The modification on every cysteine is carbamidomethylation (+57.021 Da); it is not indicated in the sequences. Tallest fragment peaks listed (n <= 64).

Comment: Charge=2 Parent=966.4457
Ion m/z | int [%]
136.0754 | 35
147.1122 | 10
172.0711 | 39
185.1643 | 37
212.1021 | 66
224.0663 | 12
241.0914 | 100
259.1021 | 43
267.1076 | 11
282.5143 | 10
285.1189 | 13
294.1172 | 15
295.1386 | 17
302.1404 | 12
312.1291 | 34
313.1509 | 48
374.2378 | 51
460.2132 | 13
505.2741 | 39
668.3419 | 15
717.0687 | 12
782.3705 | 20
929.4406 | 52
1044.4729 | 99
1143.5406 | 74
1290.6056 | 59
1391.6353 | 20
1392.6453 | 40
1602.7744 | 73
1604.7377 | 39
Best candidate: GNSAPNTFVDFNYMGGIK [0.90]
Molecular formula: C86H126N22O27S | Calculated mass: 1930.8883 Da | Matched intensity: 82% | Bonds covered: 13 of 17 | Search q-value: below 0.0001 | Order not shown by the fragments: G1-N2, P5-N6, G15-I17
Peak assignments:
- b3-H2O, 241.0914
- y9, 1044.4729
- y10, 1143.5406
- y14, 1602.7744
- int. PN, 212.1021
- y11, 1290.6056
- y8, 929.4406
- y4, 374.2378
- int. PNT, 313.1509
- b3, 259.1021
- y5, 505.2741
- b2, 172.0711
- Y immonium, 136.0754
- b4-H2O, 312.1291
- y12, 1391.6353
- y7, 782.3705
- int. PNT-H2O, 295.1386
- y6, 668.3419
- int. PNTF, 460.2132
- y1, 147.1122

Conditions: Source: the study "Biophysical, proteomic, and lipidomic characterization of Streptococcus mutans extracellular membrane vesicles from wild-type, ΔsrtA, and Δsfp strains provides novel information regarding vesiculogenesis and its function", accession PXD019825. Sampled organism(s): Streptococcus mutans serotype C. Conditions of this sample: material: cytoplasmic membrane; medium: Terleckyj defined medium; genotype: srtA deletion. Cleaved with trypsin. Note that the instrument was Q Exactive HF.